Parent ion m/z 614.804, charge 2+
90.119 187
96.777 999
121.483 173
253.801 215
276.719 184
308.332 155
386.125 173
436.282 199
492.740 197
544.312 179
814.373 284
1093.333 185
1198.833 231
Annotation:
- 492.740: y10^2+
- 814.373: y8
Hits:
1. MIAVHAEDASGK (tentative, 60%)
2. something unlisted (tentative, 40%)
Neutral mass: 1227.593 Da

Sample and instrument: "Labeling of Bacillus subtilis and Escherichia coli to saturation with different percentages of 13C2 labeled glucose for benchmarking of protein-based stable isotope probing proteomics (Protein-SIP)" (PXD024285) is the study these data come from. Species listed for the study: Escherichia coli and Bacillus subtilis subsp. subtilis 6051-HGW. Recorded for this sample: strain: ATCC 6051; material: cells; medium: Bacillus minimal medium with glucose; treatment: glucose-2-13C labeling; dose: 0% 13C2 glucose (natural abundance). Peptides were generated by digestion with trypsin. Acquired on Q Exactive Plus with HCD.